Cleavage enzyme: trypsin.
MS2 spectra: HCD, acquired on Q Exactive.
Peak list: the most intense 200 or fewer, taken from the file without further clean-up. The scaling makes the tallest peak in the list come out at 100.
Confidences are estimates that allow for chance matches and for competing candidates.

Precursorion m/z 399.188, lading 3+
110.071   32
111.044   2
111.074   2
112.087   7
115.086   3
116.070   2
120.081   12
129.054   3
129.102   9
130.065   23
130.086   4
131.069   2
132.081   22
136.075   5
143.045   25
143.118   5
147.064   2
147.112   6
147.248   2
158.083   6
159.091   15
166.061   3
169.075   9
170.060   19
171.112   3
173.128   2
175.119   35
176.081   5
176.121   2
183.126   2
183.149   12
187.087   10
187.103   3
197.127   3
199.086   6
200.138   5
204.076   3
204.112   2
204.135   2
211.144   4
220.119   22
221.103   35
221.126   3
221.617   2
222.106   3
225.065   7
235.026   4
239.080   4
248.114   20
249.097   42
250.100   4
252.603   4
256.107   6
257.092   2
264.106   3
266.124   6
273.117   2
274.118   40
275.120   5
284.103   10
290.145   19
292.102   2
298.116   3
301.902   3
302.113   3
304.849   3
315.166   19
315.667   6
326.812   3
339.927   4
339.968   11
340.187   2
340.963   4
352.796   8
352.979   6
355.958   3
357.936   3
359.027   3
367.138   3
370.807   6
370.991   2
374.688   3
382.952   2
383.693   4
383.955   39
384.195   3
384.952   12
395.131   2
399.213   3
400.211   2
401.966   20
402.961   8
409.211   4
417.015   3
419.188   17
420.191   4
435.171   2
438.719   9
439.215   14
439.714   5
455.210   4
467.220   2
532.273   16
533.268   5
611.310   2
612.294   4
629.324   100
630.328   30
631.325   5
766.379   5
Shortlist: {"DWQHPLEDR": "very strong"}
Elemental formula: C52H74N16O17 | Matched intensity: 42% | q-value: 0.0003 | Observed mass: 1194.542 Da | Stretches of unproven order: D1-W2
Ion assignments: 629.324 y(5), 274.118 a(2), 175.119 y(1), 110.071 imm. H, 630.328 y(5) isotope, 290.145 y(2), 315.166 y(5)++, 419.188 y(3), 532.273 y(4), 159.091 imm. W, 439.215 y(7)-NH3++, 284.103 b(2)-H2O, 438.719 y(7)-H2O++, 112.087 imm. R-NH3, 315.667 y(5)++ isotope, 275.120 a(2) isotope, 439.714 y(7)-NH3++ isotope, 766.379 y(6), 612.294 y(5)-NH3, 383.693 y(6)++, 420.191 y(3) isotope, 455.210 int PLED, 374.688 y(6)-H2O++, 384.195 y(6)++ isotope, 302.113 b(2), 273.117 y(2)-NH3, 340.187 int PLE, 176.121 y(1) isotope, 611.310 y(5)-H2O, 111.074 imm. H isotope